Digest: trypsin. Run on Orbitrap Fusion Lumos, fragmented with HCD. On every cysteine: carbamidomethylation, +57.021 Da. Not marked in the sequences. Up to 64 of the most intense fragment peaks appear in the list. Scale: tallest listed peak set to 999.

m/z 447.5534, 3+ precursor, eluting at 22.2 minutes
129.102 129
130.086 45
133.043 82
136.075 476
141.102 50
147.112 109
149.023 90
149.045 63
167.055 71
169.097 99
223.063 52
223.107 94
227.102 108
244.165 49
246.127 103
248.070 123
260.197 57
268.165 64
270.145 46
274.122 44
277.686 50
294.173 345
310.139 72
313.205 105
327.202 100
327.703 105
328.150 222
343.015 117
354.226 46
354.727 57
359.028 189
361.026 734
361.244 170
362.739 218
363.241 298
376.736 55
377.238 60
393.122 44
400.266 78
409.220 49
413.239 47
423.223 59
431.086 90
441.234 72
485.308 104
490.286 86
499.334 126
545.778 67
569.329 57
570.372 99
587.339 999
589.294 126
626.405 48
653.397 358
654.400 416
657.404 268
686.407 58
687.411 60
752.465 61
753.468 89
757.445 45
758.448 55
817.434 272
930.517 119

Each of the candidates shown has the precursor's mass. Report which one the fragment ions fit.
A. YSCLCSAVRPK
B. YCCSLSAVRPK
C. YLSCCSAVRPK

A (YSCLCSAVRPK). The matched b and y ions number 11 for A, 7 for B and 9 for C.

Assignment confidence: near certain
Peak assignments: [(129.102, "y1-H2O"), (130.086, "y1-NH3"), (133.043, "imm(C(cam))"), (136.075, "imm(Y)"), (147.112, "y1"), (223.107, "a2"), (244.165, "y2"), (393.122, "b3-H2O"), (400.266, "y3"), (409.220, "y7(2+)"), (499.334, "y4"), (545.778, "y9(2+)"), (570.372, "y5"), (589.294, "y10(2+)"), (657.404, "y6"), (817.434, "y7"), (930.517, "y8")]